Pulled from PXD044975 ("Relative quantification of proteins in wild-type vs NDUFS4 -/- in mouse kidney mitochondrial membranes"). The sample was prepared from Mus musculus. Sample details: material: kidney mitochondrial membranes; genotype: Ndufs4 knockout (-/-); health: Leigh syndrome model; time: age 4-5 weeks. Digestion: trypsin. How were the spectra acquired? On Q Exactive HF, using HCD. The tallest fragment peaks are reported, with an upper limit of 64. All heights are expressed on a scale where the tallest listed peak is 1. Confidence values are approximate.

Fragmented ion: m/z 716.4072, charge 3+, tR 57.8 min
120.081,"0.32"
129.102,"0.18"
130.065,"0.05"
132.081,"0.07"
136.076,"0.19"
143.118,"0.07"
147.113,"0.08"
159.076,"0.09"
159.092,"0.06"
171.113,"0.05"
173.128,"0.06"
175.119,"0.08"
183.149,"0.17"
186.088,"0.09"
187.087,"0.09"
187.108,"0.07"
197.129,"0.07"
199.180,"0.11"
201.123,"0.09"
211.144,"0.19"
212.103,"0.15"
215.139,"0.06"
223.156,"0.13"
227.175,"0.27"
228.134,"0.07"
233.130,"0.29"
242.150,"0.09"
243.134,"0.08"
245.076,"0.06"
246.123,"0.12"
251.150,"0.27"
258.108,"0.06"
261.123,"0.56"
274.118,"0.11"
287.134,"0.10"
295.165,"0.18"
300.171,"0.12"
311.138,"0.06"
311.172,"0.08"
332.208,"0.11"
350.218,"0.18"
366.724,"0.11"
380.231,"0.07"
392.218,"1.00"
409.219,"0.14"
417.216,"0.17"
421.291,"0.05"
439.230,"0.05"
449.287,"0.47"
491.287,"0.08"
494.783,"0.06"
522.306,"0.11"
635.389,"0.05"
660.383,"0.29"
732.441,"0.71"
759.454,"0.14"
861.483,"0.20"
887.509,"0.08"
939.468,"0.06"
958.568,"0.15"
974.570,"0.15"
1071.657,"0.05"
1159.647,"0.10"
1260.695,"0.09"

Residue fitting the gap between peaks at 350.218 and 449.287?
The gap equals 99.069 and corresponds to valine (V), which has a residue mass of 99.068.

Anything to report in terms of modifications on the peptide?
Nope.

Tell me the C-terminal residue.
The residue is phenylalanine (F).

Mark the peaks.
732.441,y6
449.287,b4
120.081,Imm-F
660.383,b6
251.150,b2
861.483,y7
350.218,b3
974.570,y8
409.219,y3
759.454,b7
223.156,a2
522.306,y4
366.724,y6²⁺
332.208,b3-H2O
1159.647,y10
287.134,internal-QTG
1260.695,y11
887.509,b8
311.172,internal-VPN
380.231,b7²⁺
494.783,b9²⁺
421.291,a4
635.389,y5
439.230,internal-PNVQ

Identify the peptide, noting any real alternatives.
{"HLVVPNVQTGQLEPLLSRF": 0.99}

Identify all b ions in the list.
b2, b3, b4, b6, b7, b8 and b9.

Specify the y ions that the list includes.
y3, y4, y5, y6, y7, y8, y10 and y11.